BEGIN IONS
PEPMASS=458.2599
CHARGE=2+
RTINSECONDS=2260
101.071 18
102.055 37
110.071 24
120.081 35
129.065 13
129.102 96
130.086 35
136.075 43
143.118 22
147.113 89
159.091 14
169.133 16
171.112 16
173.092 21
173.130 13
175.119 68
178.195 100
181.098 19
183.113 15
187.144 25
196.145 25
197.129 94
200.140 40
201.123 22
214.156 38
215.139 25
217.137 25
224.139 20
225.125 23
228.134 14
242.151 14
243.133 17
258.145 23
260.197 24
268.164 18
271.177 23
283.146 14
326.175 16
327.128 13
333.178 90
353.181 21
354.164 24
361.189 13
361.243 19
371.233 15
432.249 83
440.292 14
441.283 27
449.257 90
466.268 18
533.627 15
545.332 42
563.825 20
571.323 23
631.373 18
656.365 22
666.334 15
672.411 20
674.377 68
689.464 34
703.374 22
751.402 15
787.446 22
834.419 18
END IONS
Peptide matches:
1. QLEIVGEK [99%]
Formula: C40H70N10O14; Calculated monoisotopic mass: 914.5073 Da; Share of listed intensity explained: 44%; Taxon: Homo sapiens; Measured neutral mass: 914.505 Da
Ions assigned: a1 101.071; imm. E 102.055; y1-H2O 129.102; y1-NH3 130.086; y1 147.113; a2 214.156; b2-H2O 224.139; b2-NH3 225.125; b2 242.151; y2-H2O 258.145; y3 333.178; b3-H2O 353.181; b3-NH3 354.164; y4 432.249; parent-H2O^2 449.257; b4-H2O 466.268; y5 545.332; y6-H2O 656.365; y6 674.377; b7-H2O 751.402

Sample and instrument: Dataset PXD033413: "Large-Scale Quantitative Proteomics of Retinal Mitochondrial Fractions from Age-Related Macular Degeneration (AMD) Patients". Organism of origin: Homo sapiens. Sample details: material: retinal pigment epithelium, organelle-enriched fraction; clinical group: no AMD (Minnesota Grading System stage 1). The sample was digested using trypsin. The experiment used Orbitrap Fusion Lumos as its mass spectrometer.